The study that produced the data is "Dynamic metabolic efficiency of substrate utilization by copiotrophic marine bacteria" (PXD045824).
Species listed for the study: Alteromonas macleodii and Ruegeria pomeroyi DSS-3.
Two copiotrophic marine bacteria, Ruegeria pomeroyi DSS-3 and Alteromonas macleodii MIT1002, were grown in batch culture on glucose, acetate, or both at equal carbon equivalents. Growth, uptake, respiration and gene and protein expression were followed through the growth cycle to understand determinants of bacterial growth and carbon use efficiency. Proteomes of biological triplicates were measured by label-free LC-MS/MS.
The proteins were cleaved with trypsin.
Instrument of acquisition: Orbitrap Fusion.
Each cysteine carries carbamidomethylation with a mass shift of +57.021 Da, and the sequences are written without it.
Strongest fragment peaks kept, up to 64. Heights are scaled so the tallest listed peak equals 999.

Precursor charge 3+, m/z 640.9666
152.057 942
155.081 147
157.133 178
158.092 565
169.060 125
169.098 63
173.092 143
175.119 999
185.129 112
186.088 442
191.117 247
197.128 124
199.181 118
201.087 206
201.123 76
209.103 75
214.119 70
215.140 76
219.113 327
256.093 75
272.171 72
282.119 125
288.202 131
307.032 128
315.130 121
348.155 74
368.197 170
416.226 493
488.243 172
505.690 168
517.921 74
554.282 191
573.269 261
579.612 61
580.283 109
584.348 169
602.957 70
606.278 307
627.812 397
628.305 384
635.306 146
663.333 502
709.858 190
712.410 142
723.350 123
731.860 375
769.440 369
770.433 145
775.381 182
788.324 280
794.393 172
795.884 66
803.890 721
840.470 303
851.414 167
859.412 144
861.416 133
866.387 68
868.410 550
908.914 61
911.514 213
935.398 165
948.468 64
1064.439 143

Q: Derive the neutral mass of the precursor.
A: 1919.878 Da, obtained as 3 × (m/z − 1.00728).

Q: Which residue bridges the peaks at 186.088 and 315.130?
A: Gap: 129.042 | Match: glutamate (E) | Residue mass: 129.043

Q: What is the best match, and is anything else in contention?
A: {"NAEGSHAFAATEEQFRR": "99%"}

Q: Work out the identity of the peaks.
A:
y1: 175.119
y5++: 368.197
y9++: 554.282
y10++: 627.812
y11++: 663.333
y12++: 731.860
y13++: 775.381
y14++: 803.890
y15++: 868.410
y16+++: 602.957
b2: 186.088
b3: 315.130
y12-NH3++: 723.350
y15-H2O++: 859.412
b2-NH3: 169.060
a2: 158.092
int(AT-H2O): 155.081
int(AT): 173.092
int(AF-CO): 191.117
int(AE): 201.087
int(HA): 209.103
int(AF): 219.113
int(GSH): 282.119